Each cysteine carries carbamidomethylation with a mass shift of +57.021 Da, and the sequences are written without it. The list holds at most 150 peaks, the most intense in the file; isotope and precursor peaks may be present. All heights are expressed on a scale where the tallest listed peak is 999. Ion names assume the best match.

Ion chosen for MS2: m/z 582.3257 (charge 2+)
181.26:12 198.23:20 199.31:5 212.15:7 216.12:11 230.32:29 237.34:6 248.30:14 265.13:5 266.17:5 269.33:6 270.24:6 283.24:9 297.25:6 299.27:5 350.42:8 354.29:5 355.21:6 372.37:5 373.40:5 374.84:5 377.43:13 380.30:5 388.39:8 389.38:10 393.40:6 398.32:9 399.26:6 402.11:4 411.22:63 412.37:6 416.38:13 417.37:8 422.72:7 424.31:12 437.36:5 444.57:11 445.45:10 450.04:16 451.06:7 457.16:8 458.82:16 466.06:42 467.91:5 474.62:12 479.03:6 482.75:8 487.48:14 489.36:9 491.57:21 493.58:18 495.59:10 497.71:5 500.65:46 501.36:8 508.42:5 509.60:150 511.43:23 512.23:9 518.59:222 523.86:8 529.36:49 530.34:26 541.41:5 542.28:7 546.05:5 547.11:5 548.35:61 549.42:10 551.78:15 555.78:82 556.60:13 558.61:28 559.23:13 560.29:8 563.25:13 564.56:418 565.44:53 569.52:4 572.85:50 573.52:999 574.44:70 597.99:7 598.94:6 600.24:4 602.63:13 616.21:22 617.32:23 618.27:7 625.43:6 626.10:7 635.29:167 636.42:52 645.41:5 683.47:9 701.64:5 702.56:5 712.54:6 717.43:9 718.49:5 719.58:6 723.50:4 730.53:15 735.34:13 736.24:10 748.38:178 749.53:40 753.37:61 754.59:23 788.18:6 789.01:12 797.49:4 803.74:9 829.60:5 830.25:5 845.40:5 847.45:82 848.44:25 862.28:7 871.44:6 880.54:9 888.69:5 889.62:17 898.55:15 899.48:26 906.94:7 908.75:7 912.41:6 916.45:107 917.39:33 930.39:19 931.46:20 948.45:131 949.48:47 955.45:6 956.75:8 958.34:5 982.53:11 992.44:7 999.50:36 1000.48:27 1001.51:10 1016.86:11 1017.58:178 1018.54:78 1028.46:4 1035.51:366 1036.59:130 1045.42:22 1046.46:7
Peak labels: prec-H2O++ (573.52), y9+ (1035.51), y9++ (518.59), y6+ (748.38), b9+ (1017.58), y5+ (635.29), y8+ (948.45), y9+ isotope (1036.59), b8+ (916.45), y7+ (847.45), y3+ (411.22), y4+ (548.35), b7+ (753.37), y5+ isotope (636.42), b5+ (529.36), y8+ isotope (949.48), y6+ isotope (749.53), b9-H2O+ (999.50), b8+ isotope (917.39), b8-NH3+ (899.48), y7+ isotope (848.44), b5-H2O+ (511.43), y5-H2O+ (617.32), b6+ (616.21), y4+ isotope (549.42), b5-H2O+ isotope (512.23), y5-H2O+ isotope (618.27), y3+ isotope (412.37)
Candidate: KSTVLSHYTK (confidence 99%)
Modified residues: none
Theoretical neutral mass: 1162.6346 Da
Intensity explained: 61%
Backbone bonds with an ion: 9 of 9
Protein: Lysine-specific metallo-endopeptidase domain-containing protein (M408DRAFT_60879, A0A0C3BNI3)
Position in protein: 202-211
Protein's organism: Serendipita vermifera
Precursor neutral mass: 1162.637 Da
Stretches of unproven order: none

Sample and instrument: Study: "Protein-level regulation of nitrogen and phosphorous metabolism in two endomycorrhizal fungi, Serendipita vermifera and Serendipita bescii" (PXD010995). Source species: Serendipita vermifera MAFF 305830. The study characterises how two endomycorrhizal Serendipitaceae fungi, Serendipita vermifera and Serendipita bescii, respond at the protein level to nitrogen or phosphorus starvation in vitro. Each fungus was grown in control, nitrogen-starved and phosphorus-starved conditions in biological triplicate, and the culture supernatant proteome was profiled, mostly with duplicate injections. Conditions of this sample: method: 2D LC-MS/MS, LTQ Orbitrap. Protease used: trypsin. Fragment m/z values are accurate only to about 0.5.